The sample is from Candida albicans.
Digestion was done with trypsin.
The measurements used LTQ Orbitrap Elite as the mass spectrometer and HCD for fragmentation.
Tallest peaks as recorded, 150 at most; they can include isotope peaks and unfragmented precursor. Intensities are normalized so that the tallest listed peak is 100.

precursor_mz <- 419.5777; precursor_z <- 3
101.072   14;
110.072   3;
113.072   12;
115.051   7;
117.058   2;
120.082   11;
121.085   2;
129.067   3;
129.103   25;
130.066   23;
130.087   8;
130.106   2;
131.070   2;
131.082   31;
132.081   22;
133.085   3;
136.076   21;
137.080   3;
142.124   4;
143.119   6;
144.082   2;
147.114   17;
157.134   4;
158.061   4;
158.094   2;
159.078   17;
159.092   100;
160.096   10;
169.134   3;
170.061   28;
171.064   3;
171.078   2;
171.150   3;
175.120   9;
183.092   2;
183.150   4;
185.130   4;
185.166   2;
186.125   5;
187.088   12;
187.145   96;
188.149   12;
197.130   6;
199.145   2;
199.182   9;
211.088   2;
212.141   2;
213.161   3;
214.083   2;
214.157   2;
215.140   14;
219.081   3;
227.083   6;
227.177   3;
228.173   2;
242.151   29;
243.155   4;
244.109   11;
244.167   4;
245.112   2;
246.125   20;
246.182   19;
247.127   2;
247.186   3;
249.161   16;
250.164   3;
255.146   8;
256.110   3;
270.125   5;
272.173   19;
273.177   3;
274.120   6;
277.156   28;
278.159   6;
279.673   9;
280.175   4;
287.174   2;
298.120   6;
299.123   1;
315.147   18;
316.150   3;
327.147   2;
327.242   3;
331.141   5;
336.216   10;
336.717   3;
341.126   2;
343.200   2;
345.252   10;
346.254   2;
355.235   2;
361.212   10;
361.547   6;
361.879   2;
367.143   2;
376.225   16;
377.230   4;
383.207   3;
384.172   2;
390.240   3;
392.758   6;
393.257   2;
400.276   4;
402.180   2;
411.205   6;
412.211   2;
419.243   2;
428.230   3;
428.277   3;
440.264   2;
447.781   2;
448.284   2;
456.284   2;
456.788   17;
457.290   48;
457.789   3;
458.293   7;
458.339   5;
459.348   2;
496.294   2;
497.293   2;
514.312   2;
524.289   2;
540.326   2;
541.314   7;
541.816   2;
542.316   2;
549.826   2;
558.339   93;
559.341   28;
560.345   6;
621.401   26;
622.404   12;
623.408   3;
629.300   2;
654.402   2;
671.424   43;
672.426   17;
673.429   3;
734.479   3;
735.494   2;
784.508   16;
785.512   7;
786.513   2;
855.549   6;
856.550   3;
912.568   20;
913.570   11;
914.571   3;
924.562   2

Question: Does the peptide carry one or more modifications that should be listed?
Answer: No reportable modification.

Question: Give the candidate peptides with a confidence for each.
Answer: ASWGALITGKPR
Probability correct: 99%

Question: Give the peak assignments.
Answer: [(101.07, "GA-CO internal"), (129.07, "GA internal"), (131.08, "a2"), (157.13, "AL-CO internal"), (158.09, "y1-NH3"), (159.08, "b2"), (159.09, "Imm-W"), (160.10, "Imm-W M+1"), (175.12, "y1"), (185.13, "AL internal"), (186.13, "GK internal"), (187.15, "IT-CO internal"), (188.15, "IT-CO internal M+1"), (197.13, "IT-H2O internal"), (199.18, "LI-CO internal"), (215.14, "IT internal"), (227.18, "LI internal"), (242.15, "GAL internal"), (243.16, "GAL internal M+1"), (244.11, "WG internal"), (245.11, "WG internal M+1"), (246.13, "SW-CO internal"), (247.13, "SW-CO internal M+1"), (255.15, "y2-NH3"), (256.11, "SW-H2O internal"), (272.17, "y2"), (273.18, "y2 M+1"), (274.12, "SW internal"), (279.67, "y5++"), (280.18, "y5++ M+1"), (287.17, "TGK internal"), (315.15, "WGA internal"), (316.15, "WGA internal M+1"), (327.15, "b3-H2O"), (331.14, "SWG internal"), (336.22, "y6++"), (336.72, "y6++ M+1"), (355.24, "GALI internal"), (384.17, "b4-H2O"), (392.76, "y7++"), (393.26, "y7++ M+1"), (402.18, "b4"), (428.23, "WGAL internal"), (428.28, "y8++"), (440.26, "y4-NH3"), (447.78, "y9-H2O++"), (448.28, "y9-H2O++ M+1"), (456.79, "y9++"), (457.29, "y4"), (458.29, "y4 M+1"), (540.33, "y5-H2O"), (541.31, "y5-NH3"), (542.32, "y5-NH3 M+1"), (549.83, "y10++"), (558.34, "y5"), (559.34, "y5 M+1"), (560.35, "y5 M+2"), (654.40, "y6-NH3"), (671.42, "y6"), (672.43, "y6 M+1"), (673.43, "y6 M+2"), (784.51, "y7"), (785.51, "y7 M+1"), (786.51, "y7 M+2"), (855.55, "y8"), (856.55, "y8 M+1"), (912.57, "y9"), (913.57, "y9 M+1"), (914.57, "y9 M+2")]

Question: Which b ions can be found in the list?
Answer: b2 and b4.